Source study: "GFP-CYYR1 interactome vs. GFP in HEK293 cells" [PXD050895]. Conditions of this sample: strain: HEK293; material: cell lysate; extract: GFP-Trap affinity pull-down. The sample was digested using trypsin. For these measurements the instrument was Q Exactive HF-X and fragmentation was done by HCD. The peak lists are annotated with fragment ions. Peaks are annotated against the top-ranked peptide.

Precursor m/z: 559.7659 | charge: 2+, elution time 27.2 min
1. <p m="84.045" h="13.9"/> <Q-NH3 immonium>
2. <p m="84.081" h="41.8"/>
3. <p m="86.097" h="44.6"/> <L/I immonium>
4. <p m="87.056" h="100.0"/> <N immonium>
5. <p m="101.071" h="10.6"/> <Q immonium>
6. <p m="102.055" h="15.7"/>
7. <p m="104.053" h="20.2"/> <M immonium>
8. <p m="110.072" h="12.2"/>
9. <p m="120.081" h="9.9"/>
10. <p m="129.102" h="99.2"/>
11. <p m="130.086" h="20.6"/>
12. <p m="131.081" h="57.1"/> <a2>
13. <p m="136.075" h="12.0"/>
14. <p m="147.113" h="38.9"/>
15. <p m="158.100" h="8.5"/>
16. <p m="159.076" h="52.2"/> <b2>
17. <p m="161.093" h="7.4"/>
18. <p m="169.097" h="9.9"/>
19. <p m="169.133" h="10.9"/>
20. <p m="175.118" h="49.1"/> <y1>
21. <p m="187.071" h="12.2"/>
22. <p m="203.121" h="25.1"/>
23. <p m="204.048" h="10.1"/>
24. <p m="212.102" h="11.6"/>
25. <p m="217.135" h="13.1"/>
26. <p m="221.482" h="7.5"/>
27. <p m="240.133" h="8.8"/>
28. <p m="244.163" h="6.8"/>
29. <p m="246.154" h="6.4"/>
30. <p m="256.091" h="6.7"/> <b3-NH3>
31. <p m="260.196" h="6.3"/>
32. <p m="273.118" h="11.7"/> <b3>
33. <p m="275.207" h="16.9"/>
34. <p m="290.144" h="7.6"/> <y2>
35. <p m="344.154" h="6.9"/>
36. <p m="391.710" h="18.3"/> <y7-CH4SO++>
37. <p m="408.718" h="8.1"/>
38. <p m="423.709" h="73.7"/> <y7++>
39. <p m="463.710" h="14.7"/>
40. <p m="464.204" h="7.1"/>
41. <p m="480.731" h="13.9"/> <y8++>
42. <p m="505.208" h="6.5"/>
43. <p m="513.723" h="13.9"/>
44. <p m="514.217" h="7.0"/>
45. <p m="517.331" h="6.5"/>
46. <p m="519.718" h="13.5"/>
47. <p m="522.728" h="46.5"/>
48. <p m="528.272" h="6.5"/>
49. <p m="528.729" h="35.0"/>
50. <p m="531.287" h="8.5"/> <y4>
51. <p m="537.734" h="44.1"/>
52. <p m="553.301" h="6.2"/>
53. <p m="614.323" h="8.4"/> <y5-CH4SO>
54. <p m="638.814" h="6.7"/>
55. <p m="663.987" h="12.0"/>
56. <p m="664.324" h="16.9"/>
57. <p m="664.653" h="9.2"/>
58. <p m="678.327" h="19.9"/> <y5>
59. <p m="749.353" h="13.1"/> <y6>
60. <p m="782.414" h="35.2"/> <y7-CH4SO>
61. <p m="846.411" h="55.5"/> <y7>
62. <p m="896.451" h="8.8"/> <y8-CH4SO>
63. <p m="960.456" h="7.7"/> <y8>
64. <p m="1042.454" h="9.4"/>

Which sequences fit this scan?
1. SANPAM[+15.9949]QLDR	0.99

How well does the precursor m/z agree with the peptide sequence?
The calculated m/z equals 559.7666; accordingly, the error equals -1.2 ppm.

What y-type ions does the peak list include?
y1, y2, y4, y5, y6, y7 and y8.